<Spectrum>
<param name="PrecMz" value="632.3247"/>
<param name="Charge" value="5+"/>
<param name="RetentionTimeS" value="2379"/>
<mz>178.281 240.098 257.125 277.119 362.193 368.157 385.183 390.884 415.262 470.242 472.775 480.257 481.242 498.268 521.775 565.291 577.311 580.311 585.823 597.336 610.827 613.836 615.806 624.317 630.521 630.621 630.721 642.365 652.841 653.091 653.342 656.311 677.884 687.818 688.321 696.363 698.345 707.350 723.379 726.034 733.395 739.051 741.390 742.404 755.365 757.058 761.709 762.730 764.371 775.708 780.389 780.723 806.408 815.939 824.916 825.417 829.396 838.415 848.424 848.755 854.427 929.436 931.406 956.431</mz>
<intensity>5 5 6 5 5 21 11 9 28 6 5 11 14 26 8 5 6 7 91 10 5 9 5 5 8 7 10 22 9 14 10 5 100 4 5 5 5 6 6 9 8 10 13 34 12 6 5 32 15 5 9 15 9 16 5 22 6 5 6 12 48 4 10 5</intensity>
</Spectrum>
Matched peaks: 415.26 y6++, 472.78 y7++ +D, 585.82 y9++ +PE, 390.88 y9+++, 642.37 y10++ +L, 677.88 y11++ +A, 742.40 y12++ +E, 815.94 y13++ +F, 739.05 y18+++, 762.73 y19+++ +A, 806.41 y20+++ +M, 825.42 y21+++ +G, 854.43 y22+++ +S, 257.13 b2 +QQ, 385.18 b3 +Q, 498.27 b4 +L, 597.34 b5 +V, 741.39 b7 +SG, 707.35 b13++, 764.37 b14++ +N, 577.31 y9-NH3++, 733.40 y12-H2O++, 240.10 b2-NH3, 368.16 b3-NH3, 480.26 b4-H2O, 481.24 b4-NH3, 580.31 b5-NH3, 723.38 b7-H2O, 698.35 b13-H2O++, 755.37 b14-H2O++, 829.40 b15-NH3++, 929.44 b17-NH3++, 277.12 int. FE
Sequence: QQQLVSGMAERNANFEALPEDWRARLK
Assignment confidence: confident, 99%
Other possibilities: -
Mods: none | Calculated mass: 3156.5887 Da | Precursor mass error: -0.5 ppm | Bonds covered: 16 of 26 | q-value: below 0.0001 | Species: Homo sapiens | Precursor neutral mass: 3156.587 Da

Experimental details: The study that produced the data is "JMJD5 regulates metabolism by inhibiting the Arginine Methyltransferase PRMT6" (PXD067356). The study's record names Homo sapiens and Mus musculus. Conditions of this sample: genotype: JMJD5 catalytically dead mutant. Digested with trypsin. Spectra were acquired by HCD fragmentation; the instrument was Orbitrap Fusion Lumos.